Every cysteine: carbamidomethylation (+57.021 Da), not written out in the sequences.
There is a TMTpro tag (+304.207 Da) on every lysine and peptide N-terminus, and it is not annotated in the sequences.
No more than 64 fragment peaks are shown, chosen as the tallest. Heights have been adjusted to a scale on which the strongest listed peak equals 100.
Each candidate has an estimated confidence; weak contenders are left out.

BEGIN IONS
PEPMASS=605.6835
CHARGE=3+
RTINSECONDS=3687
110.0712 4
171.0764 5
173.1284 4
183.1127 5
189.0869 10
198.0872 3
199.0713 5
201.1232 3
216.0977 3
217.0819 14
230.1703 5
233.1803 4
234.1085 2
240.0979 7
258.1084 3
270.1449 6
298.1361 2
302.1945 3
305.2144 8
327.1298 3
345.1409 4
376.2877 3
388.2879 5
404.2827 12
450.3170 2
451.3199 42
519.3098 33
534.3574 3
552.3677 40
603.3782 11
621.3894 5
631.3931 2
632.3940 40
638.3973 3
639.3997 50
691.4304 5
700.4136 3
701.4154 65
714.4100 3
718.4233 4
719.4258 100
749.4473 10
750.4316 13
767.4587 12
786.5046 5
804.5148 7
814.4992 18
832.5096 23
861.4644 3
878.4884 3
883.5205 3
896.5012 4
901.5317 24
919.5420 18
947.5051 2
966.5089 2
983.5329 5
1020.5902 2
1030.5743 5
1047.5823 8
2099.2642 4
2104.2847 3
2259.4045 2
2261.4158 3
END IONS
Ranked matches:
1. VDLSISEQSTK 0.99
Elemental formula: C66[13C]14H137N15[15N]4O27
Mass error: +0.2 ppm
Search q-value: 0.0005
From protein: Protein FAM81A (Fam81a, D4A7T8)
Position in protein: 186-196
Neutral mass: 1814.029 Da
Order not shown by the fragments: none
Fragment annotation: 171.0764 int. ST-H2O, 173.1284 int. LS-CO, 183.1127 int. LS-H2O, 189.0869 int. ST, 198.0872 int. QS-H2O, 199.0713 int. SE-H2O, 201.1232 int. LS, 216.0977 int. QS, 217.0819 int. SE, 240.0979 int. EQ-H2O, 258.1084 int. EQ, 305.2144 intact tag, 327.1298 int. SEQ-H2O, 345.1409 int. SEQ, 376.2877 a1, 404.2827 b1, 451.3199 y1, 519.3098 b2, 534.3574 y2-H2O, 552.3677 y2, 621.3894 y3-H2O, 632.3940 b3, 639.3997 y3, 691.4304 a4, 701.4154 b4-H2O, 719.4258 b4, 749.4473 y4-H2O, 750.4316 y4-NH3, 767.4587 y4, 804.5148 a5, 814.4992 b5-H2O, 832.5096 b5, 878.4884 y5-H2O, 896.5012 y5, 901.5317 b6-H2O, 919.5420 b6, 966.5089 y6-NH3, 983.5329 y6, 1030.5743 b7-H2O

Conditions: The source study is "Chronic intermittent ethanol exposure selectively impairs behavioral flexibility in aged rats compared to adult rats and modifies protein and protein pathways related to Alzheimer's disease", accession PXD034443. The sample originates from Rattus norvegicus. Experimental condition: material: hippocampus; time: aged (70 weeks old at start); tmt mix: ethanol gavage and water gavage rats; fraction: 2. Protein cleavage by trypsin. Source instrument: Q Exactive HF.